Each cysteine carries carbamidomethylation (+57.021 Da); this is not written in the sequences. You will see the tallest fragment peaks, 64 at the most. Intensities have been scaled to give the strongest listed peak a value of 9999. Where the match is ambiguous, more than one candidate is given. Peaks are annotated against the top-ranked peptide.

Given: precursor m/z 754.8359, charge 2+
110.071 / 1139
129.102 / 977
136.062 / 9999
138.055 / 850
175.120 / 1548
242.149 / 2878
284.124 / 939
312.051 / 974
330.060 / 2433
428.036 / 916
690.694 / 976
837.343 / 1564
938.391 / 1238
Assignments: 175.120 y1 +R; 837.343 y7; 938.391 y8 +T; 242.149 b3 +GAL
Best match: GALAEETGDNDNFR
Confidence in the match: probable
Modifications: none | Chemical formula: C61H93N19O26 | Theoretical neutral mass: 1507.6539 Da | Precursor error: +2.2 ppm | Intensity explained: 27% | Backbone bonds with an ion: 4 of 13 | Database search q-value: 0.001 | Precursor neutral mass: 1507.657 Da | Stretches of unproven order: G1-L3, A4-E6, G8-F13

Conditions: The sample originates from Klebsiella pneumoniae. Sample details: extract: phosphopeptide enrichment. Protease used: trypsin. Note that the instrument was TripleTOF 5600.